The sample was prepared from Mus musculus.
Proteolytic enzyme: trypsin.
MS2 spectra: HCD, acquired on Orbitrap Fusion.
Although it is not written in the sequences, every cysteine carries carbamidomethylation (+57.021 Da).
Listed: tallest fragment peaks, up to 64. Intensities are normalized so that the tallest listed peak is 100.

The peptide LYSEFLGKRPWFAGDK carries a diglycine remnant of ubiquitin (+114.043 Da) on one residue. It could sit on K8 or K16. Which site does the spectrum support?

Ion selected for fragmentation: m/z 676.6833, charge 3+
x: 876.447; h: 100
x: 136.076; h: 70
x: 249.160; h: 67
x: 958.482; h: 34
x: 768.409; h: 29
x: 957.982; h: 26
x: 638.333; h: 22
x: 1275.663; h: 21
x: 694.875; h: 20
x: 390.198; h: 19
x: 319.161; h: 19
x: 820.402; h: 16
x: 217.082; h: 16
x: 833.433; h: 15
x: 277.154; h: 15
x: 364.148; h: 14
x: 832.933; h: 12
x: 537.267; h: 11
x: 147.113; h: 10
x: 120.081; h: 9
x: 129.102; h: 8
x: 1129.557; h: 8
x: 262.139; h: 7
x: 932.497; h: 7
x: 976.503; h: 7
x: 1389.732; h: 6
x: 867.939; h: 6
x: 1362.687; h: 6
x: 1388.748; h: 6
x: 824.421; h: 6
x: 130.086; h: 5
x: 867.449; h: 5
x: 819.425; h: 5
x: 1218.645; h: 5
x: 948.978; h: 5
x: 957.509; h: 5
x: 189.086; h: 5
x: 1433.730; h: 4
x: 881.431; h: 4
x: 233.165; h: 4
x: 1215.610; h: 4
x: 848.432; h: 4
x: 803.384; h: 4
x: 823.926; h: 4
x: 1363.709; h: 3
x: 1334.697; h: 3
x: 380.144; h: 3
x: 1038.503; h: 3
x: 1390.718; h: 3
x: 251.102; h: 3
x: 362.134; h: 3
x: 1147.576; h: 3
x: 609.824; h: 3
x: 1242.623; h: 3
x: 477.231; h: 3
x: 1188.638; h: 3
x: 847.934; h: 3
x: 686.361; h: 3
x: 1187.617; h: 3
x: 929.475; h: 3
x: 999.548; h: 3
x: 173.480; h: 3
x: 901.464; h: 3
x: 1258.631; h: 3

Modification site K8, peptide LYSEFLGK[+114.0429]RPWFAGDK. y3 at 319.161, y4 at 390.198 and y7 at 820.402 can be explained by K8 but not by K16.

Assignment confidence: very strong
Fragment ions: 876.447 -> y14++, 136.076 -> imm(Y), 249.160 -> a2, 958.482 -> y8-H2O, 768.409 -> y12++, 957.982 -> y15++, 638.333 -> y10++, 1275.663 -> y10, 694.875 -> y11++, 390.198 -> y4, 319.161 -> y3, 820.402 -> y7, 217.082 -> internal SE, 833.433 -> y13++ iso1, 277.154 -> b2, 364.148 -> internal SEF, 832.933 -> y13++, 537.267 -> y5, 147.113 -> y1, 120.081 -> imm(F), 129.102 -> y1-H2O, 262.139 -> y2, 976.503 -> y8, 867.939 -> y14-NH3++, 1388.748 -> y11, 824.421 -> y13-NH3++, 130.086 -> y1-NH3, 867.449 -> y14-H2O++, 1218.645 -> y9, 948.978 -> y15-H2O++, 189.086 -> internal SE-CO, 823.926 -> y13-H2O++, 380.144 -> internal YSE, 251.102 -> internal YS, 362.134 -> internal YSE-H2O, 609.824 -> y9++, 477.231 -> internal SEFL, 686.361 -> y11-NH3++, 1258.631 -> y10-NH3